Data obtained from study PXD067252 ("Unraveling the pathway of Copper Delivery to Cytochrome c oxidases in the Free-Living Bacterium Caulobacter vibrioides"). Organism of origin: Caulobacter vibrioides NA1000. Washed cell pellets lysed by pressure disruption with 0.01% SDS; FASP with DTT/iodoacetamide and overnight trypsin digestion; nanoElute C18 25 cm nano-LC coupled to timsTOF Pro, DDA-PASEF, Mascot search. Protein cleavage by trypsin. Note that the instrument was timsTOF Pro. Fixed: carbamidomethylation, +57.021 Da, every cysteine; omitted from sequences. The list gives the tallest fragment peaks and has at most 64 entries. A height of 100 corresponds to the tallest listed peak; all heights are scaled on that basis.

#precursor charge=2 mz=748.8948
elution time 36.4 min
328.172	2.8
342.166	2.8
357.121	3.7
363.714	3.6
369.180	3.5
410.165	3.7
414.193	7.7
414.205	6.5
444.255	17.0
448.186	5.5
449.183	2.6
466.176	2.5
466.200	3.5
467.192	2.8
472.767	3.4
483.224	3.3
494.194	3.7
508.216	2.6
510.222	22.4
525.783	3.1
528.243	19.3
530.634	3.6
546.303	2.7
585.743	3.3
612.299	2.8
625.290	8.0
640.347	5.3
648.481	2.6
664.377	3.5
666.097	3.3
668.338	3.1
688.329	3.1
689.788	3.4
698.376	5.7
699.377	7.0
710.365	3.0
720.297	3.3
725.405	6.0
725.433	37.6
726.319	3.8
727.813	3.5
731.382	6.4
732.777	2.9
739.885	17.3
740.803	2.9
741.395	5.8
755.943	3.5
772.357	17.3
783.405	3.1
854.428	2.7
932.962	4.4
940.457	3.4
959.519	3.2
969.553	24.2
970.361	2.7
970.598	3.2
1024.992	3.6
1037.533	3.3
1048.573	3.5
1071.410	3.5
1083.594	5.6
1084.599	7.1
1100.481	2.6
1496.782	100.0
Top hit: TPNTNPFPALPATR
Match confidence: confident, 99%
Precursor error: -2.2 ppm | Intensity explained: 62% | Bond coverage: 7 of 13 | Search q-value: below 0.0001 | Observed mass: 1495.775 Da
Peak labels: 444.26 y4, 725.43 y7 +PAL, 969.55 y9 +PF, 1083.59 y10 +N, 698.38 y13++ +PNT, 414.19 b4, 528.24 b5 +N, 625.29 b6 +P, 772.36 b7 +F, 940.46 b9 +PA, 510.22 b5-H2O, 739.89 parent-H2O++, 1496.78 parent, 1084.60 y10 iso1